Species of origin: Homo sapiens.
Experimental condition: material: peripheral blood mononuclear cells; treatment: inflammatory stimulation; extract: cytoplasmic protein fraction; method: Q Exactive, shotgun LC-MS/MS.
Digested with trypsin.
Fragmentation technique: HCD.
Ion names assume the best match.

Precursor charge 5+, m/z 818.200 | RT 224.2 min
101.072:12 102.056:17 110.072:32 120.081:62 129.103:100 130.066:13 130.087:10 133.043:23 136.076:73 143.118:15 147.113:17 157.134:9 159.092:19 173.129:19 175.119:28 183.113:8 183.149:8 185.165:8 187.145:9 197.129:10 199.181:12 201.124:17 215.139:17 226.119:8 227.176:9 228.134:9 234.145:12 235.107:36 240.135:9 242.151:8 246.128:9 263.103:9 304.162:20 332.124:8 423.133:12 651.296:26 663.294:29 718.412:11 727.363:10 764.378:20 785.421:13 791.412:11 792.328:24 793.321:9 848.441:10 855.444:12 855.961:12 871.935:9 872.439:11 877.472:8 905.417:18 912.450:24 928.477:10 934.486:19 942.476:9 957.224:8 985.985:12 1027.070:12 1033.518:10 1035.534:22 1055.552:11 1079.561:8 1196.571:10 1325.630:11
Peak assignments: 175.12: y(1) +R, 304.16: y(2) +E, 663.29: y(5) +TEE, 792.33: y(6) +E, 905.42: y(7) +L, 1033.52: y(8) +K, 1325.63: y(10) +YE, 727.36: y(11)^2 +K, 791.41: y(12)^2 +K, 263.10: b(2) +DF, 423.13: b(3) +C[Carbamidomethyl], 912.45: b(15)^2, 985.99: b(16)^2 +F, 1196.57: b(19)^2 +YEE, 235.11: a(2), 102.06: imm. E, 110.07: imm. H, 120.08: imm. F, 133.04: imm. C(cam), 136.08: imm. Y
Plausible peptides: {"DFC[Carbamidomethyl]LNHLEEARPLVEFYEEIKKYEKLETEEER as its M+1 isotope": "75%", "DFC[Carbamidomethyl]LN[Deamidated]HLEEARPLVEFYEEIKKYEKLETEEER": "10%"}
Organism: Homo sapiens